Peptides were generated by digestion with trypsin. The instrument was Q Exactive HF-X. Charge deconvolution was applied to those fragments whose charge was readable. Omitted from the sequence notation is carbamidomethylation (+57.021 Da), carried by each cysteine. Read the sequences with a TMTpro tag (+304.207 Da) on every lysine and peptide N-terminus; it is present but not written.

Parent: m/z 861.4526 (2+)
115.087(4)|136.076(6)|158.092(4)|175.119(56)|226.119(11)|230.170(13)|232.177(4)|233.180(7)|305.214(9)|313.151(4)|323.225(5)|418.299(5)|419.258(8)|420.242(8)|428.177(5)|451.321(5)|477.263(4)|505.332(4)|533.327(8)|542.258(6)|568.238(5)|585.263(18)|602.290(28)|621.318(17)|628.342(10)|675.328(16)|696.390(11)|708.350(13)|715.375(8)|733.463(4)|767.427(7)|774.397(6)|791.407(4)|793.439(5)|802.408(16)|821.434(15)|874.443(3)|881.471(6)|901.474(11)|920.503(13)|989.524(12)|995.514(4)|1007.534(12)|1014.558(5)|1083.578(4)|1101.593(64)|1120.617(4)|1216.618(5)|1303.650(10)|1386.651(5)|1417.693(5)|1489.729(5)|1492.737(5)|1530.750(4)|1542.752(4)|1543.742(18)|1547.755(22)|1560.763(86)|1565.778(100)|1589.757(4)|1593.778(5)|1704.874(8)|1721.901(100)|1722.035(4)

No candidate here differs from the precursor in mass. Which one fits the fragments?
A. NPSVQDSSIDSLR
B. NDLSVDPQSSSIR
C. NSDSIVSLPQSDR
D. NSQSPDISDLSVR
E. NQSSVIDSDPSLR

Candidate C. The b and y ion matches total 3 for A, 4 for B, 16 for C, 4 for D and 3 for E.

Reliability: 0.99
Annotated peaks: 1721.901: precursor; 1101.593: y10; 175.119: y1; 602.290: y5; 585.263: y5-NH3; 621.318: b3; 802.408: y7; 821.434: b5; 708.350: b4; 920.503: b6; 989.524: b7-H2O; 1007.534: b7; 901.474: y8; 1303.650: y12; 305.214: intact tag; 419.258: b1; 715.375: y6; 793.439: a5; 1216.618: y11; 1014.558: y9; 428.177: internal-PQSD; 1530.750: b12-NH3; 1120.617: b8; 158.092: y1-NH3; 1083.578: y10-H2O; 313.151: internal-PQS